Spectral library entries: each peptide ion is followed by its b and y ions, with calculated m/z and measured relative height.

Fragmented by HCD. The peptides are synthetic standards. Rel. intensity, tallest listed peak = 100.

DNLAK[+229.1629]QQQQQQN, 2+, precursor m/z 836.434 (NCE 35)
133.061; 33 y1
230.077; 93 b2
261.119; 32 y2
343.161; 47 b3
389.178; 15 y3
578.320; 16 b8²⁺
642.349; 15 b9²⁺
706.378; 11 b10²⁺
771.456; 100 b5
899.515; 71 b6
1027.573; 79 b7
1155.632; 64 b8
1258.670; 14 y8
1283.691; 35 b9
1411.749; 13 b10

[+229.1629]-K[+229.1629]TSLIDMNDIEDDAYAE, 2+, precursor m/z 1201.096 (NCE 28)
219.098; 2 y2
382.161; 3 y3
453.198; 1 y4
587.428; 4 b1
681.397; 3 b8²⁺
683.252; 1 y6
688.476; 2 b2
738.910; 35 b9²⁺
775.508; 1 b3
795.452; 19 b10²⁺
812.294; 2 y7
859.974; 23 b11²⁺
888.592; 5 b4
917.487; 27 b12²⁺
925.379; 1 y8
975.001; 76 b13²⁺
1010.519; 100 b14²⁺
1092.051; 59 b15²⁺
1116.703; 15 b6
1127.569; 37 b16²⁺
1247.743; 3 b7
1285.489; 1 y11
1361.786; 2 b8
1476.813; 4 b9
1589.897; 3 b10

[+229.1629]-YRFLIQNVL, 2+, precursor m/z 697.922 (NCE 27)
231.170; 4 y2
345.213; 1 y3
461.789; 2 b5²⁺
473.272; 3 y4
525.819; 8 b6²⁺
549.335; 2 b2
582.840; 44 b7²⁺
632.374; 100 b8²⁺
809.487; 2 b4
922.571; 4 b5
1050.630; 3 b6
1164.673; 3 b7